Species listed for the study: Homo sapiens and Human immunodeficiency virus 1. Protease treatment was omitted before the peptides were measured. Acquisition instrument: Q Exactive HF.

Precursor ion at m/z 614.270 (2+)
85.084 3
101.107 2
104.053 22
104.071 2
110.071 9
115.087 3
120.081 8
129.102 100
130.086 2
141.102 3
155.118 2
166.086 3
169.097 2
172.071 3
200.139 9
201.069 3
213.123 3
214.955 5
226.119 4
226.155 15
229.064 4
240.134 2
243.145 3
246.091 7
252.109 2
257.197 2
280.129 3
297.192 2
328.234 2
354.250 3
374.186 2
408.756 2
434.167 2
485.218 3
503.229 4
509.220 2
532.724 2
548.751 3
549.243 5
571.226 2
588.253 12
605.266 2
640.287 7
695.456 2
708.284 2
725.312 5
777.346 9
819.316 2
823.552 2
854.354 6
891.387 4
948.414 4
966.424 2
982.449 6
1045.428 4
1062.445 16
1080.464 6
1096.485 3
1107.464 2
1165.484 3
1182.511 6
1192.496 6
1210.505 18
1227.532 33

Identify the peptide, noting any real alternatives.
* MNKEHHNGNF: 99%

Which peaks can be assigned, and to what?
101.107 imm K
104.053 imm M
110.071 imm H
120.081 imm F
166.086 y1
229.064 b2-NH3
246.091 b2
280.129 y2
374.186 b3
434.167 y4-NH3
485.218 b4-H2O
503.229 b4
548.751 y9++
571.226 y5-NH3
588.253 y5
605.266 precursor-H2O++
640.287 b5
708.284 y6-NH3
725.312 y6
777.346 b6
854.354 y7
891.387 b7
948.414 b8
982.449 y8
1045.428 b9-NH3
1062.445 b9
1096.485 y9
1227.532 precursor

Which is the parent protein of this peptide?
Vacuole membrane protein 1 (VMP1, Q96GC9, Homo sapiens), residues 15 to 24.

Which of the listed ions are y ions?
y1, y2, y5, y6, y7, y8 and y9.